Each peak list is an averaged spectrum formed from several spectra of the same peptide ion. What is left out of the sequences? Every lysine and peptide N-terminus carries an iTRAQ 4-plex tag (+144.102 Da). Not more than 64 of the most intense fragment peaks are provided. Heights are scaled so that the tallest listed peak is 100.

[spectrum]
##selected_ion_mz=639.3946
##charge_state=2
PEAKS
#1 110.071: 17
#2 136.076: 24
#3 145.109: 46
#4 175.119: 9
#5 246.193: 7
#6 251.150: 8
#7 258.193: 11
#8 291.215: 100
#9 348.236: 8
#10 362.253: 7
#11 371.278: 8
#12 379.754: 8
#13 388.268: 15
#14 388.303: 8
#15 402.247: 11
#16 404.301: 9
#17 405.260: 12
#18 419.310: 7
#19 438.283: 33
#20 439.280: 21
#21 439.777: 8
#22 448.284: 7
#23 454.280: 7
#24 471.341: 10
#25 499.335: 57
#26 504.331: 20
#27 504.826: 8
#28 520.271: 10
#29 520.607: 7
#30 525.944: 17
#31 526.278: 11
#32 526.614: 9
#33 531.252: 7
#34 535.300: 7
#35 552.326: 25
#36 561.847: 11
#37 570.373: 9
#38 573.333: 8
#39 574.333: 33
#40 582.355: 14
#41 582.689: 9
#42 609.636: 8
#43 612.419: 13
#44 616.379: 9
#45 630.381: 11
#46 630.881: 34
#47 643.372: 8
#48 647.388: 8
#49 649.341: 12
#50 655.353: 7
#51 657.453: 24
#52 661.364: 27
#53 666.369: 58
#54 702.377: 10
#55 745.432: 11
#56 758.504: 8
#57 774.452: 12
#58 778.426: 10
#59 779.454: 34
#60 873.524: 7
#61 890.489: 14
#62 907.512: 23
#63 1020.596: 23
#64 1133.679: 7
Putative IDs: {"IIQINNFK": 0.99}
Monoisotopic mass: 1276.7747 Da | Intensity explained: 51%
Ions assigned:
  291.215 y1
  438.283 y2
  552.326 y3
  666.369 y4
  779.454 y5
  907.512 y6
  1020.596 y7
  258.193 b1
  371.278 b2
  499.335 b3
  612.419 b4
  535.300 y3-17
  649.341 y4-17
  890.489 y6-17
  471.341 a3
  630.881 p-17^2+
  145.109 cleaved tag
  439.280 y2 iso1

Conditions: The material is from Plasmodium falciparum. Fragmented using HCD.